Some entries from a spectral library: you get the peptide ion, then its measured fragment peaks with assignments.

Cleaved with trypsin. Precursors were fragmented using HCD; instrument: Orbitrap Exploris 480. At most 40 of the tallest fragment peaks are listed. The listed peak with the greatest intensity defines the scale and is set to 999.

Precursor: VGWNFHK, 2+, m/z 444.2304
129.102 : 999 a2
330.677 : 884
788.377 : 814 y6
159.077 : 772
110.071 : 770 imm H
660.349 : 619
136.075 : 607
199.180 : 578
147.113 : 574 y1
312.132 : 467
716.300 : 428
523.287 : 411
120.081 : 389 imm F
285.134 : 388
130.086 : 370 y1-NH3
787.334 : 319
159.092 : 300 imm W
173.128 : 262
394.694 : 259 y6(2+)
173.092 : 242
102.055 : 225
387.220 : 223
698.291 : 221
327.129 : 215
759.329 : 211
731.361 : 201 y5
595.284 : 199
376.221 : 198
157.096 : 193 b2
187.070 : 188
545.284 : 183 y4
141.066 : 182
349.648 : 178
284.170 : 166 y2
769.325 : 165
364.235 : 159
448.216 : 151
563.283 : 145
201.087 : 144
234.145 : 144
Estimated confidence: 0.99